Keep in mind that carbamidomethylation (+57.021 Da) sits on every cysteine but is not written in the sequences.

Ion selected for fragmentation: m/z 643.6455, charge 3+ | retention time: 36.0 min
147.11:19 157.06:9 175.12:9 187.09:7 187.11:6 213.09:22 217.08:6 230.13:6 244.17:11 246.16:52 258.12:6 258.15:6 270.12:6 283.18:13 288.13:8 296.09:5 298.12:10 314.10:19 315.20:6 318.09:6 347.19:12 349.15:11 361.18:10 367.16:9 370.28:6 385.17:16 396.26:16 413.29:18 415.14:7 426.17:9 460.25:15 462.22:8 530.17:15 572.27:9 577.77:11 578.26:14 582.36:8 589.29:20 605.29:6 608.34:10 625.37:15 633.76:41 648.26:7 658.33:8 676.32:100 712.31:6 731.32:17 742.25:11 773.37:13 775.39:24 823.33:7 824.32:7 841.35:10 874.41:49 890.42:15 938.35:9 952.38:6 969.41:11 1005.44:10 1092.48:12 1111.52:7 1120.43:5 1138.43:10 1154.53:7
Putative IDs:
- [+43.0058]-KKIPDPDSDDVSEVDAR | 99%
PTMs: carbamylation on the N-terminus
Molecular formula: C79H129N23O33
Calculated monoisotopic mass: 1927.9123 Da
Precursor error: +1.2 ppm
Explained intensity: 48%
Bonds covered: 12 of 16
From protein: SWI/SNF-related matrix-associated actin-dependent regulator of chromatin subfamily A member 4 (SMARCA4, P51532)
Protein positions: 688-704
Protein's organism: Homo sapiens
Precursor neutral mass: 1927.915 Da
Residues whose order the peaks leave open: K1-I3, P4-D5, P6-D7
Fragment matches:
- 175.12: y1
- 187.11: VS internal
- 213.09: PD internal
- 217.08: SE internal
- 246.16: y2
- 283.18: b2-NH3
- 318.09: DSD internal
- 361.18: y3
- 396.26: b3-NH3
- 413.29: b3
- 460.25: y4
- 530.17: PDSDD internal
- 572.27: y5-NH3
- 577.77: b10^2+
- 589.29: y5
- 608.34: b5-NH3
- 625.37: b5
- 676.32: y6
- 775.39: y7
- 890.42: y8
- 1005.44: y9
- 1092.48: y10
- 1154.53: b10

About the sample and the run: Organism(s): Homo sapiens. The sample: strain: LoVo. Enzymatic digestion was performed using trypsin. Spectra were acquired by HCD fragmentation.